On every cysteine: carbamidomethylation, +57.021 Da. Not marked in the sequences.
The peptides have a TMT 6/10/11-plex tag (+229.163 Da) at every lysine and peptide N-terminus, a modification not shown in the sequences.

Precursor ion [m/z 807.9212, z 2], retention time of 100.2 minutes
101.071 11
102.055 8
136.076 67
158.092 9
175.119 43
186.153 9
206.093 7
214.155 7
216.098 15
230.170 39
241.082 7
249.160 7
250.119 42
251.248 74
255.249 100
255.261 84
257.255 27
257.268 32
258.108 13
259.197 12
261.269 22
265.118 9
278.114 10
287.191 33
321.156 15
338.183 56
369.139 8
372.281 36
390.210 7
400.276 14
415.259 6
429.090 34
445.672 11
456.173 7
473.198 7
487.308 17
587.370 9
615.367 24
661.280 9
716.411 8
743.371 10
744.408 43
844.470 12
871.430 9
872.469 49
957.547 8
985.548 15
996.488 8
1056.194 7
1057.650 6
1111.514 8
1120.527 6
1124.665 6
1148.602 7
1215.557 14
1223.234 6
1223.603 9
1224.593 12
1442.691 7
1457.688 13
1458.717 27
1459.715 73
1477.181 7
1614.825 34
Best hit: GISQEQLYEYR
Confidence: 0.99
Molecular formula: C69[13C]4H112N17[15N]O23
Monoisotopic mass: 1613.8252 Da
Precursor error: +1.6 ppm
Source protein: Actinin alpha 4 (A0A3Q2DD20)
Taxon: Cyprinodon variegatus
Observed mass: 1613.828 Da
Order not fixed by the main ion series: Y8-E9
Fragment annotation: 101.07 = imm. Q | 102.06 = imm. E | 136.08 = imm. Y | 158.09 = y1-NH3+ | 175.12 = y1+ | 230.17 = cleaved tag | 259.20 = a1+ | 287.19 = b1+ | 321.16 = y2-NH3+ | 338.18 = y2+ | 372.28 = a2+ | 400.28 = b2+ | 456.17 = int YEY | 473.20 = int SQEQ | 487.31 = b3+ | 587.37 = a4+ | 615.37 = b4+ | 716.41 = a5+ | 743.37 = y5+ | 744.41 = b5+ | 844.47 = a6+ | 871.43 = y6+ | 872.47 = b6+ | 985.55 = b7+ | 1111.51 = y8-NH3+ | 1215.56 = y9+ | 1614.83 = p+

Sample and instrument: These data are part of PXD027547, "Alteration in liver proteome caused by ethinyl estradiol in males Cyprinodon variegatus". Sampled organism(s): Cyprinodon variegatus. The proteins had been digested by trypsin. The instrument used was LTQ Orbitrap Elite.